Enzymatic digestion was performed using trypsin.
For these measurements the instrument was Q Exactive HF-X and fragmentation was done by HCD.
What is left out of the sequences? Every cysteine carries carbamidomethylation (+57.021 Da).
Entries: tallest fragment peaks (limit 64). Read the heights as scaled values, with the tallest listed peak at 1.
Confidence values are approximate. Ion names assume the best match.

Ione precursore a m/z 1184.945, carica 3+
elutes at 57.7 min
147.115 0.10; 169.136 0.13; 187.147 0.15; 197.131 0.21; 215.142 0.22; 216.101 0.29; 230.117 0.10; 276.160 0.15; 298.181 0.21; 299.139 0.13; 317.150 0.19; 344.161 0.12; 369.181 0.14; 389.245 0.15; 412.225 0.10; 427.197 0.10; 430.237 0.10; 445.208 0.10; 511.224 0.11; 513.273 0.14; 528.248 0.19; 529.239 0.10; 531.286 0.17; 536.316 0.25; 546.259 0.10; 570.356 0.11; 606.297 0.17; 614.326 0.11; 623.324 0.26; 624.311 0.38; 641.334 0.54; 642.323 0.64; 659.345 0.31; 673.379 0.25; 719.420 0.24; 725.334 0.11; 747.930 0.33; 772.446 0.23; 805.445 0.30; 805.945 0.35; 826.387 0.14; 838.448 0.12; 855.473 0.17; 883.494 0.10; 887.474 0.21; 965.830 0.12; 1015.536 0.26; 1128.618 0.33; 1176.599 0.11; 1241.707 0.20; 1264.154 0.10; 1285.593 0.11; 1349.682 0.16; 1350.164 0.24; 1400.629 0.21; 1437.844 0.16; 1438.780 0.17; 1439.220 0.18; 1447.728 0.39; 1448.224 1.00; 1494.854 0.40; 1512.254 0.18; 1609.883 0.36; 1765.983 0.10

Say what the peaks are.
147.115 (y1), 276.160 (y2), 389.245 (y3), 536.316 (y4), 673.379 (y5), 772.446 (y6), 887.474 (y7), 1015.536 (y8), 1128.618 (y9), 1241.707 (y10), 1437.844 (y12), 719.420 (y12++), 1494.854 (y13), 747.930 (y13++), 1609.883 (y14), 805.445 (y14++), 1765.983 (y16), 883.494 (y16++), 1349.682 (y25++), 215.142 (b2), 430.237 (b4), 531.286 (b5), 659.345 (b7), 855.473 (b9), 1439.220 (y27-NH3++), 197.131 (b2-H2O), 298.181 (b3-H2O), 412.225 (b4-H2O), 513.273 (b5-H2O), 641.334 (b7-H2O), 642.323 (b7-NH3), 838.448 (b9-NH3), 187.147 (a2), 216.101 (TN internal), 230.117 (TGA internal), 299.139 (TTN-H2O internal), 317.150 (TTN internal), 344.161 (QNT internal), 369.181 (PVGD internal), 805.945 (y14++ isotope)

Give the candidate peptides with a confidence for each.
1. LTTNTGAPVGDNQNTMTAGVN(+0.98)GPVLLQDVHFIEK (99%)